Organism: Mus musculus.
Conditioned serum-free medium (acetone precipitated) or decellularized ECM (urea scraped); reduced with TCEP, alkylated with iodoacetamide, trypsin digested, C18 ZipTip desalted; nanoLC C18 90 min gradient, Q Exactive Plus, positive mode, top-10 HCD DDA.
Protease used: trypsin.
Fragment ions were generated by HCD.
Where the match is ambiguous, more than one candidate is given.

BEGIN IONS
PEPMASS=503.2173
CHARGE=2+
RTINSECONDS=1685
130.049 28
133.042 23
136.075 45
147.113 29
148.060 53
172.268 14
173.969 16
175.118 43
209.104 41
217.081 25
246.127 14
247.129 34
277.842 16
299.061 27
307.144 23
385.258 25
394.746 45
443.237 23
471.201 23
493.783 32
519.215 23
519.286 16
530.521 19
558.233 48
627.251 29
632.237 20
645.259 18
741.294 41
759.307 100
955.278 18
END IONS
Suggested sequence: HAFDSSNVE
Estimated confidence: 0.99
PTMs: none
Chemical formula: C42H60N12O17
Theoretical neutral mass: 1004.4199 Da
Matched intensity: 46%
Bonds covered: 6 of 8
From protein: Insulin-like growth factor-binding protein 5 (Igfbp5, Q07079)
Protein positions: 263-271
Organism: Mus musculus
Precursor neutral mass: 1004.420 Da
Peptide ends: one end was not made by the enzyme
Stretches of unproven order: H1-A2, F3-D4
Peak annotations:
y1-H2O: 130.049
y1: 148.060
b2: 209.104
y2: 247.129
b4: 471.201
b5: 558.233
b6-H2O: 627.251
b6: 645.259
b7-H2O: 741.294
b7: 759.307